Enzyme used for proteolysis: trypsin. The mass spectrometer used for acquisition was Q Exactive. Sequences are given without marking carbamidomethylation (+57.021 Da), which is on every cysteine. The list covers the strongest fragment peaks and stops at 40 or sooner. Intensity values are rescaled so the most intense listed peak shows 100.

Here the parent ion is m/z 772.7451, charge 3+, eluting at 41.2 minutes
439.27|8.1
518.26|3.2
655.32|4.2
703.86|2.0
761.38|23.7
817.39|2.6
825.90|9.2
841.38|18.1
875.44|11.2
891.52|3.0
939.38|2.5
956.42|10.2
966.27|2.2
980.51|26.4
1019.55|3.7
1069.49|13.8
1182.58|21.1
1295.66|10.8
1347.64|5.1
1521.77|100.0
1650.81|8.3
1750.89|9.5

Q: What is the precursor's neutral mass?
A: Result 2315.213 Da; calc: (m/z − 1.00728) × 3.

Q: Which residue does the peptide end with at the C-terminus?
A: Arginine, R.

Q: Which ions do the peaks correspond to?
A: y4 = 518.26, y5 = 655.32, y12-H2O++ = 703.86, y13++ = 761.38, y14-NH3++ = 817.39, y14++ = 825.90, y7 = 841.38, y15++ = 875.44, y8-NH3 = 939.38, y8 = 956.42, y17++ = 980.51, y9 = 1069.49, y10 = 1182.58, y11 = 1295.66, y13 = 1521.77, y14 = 1650.81

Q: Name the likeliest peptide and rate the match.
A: {"SGLVPIVEPEILLDGEHDIDR": "99%"}

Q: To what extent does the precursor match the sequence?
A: Theory gives m/z 772.7409; the error is then +5.4 ppm.

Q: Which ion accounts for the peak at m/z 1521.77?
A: mz=1521.77; ion=y13; description=the last 13 residues (PEILLDGEHDIDR), charge 1+

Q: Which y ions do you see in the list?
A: y4, y5, y7, y8, y9, y10, y11, y13, y14, y15 and y17.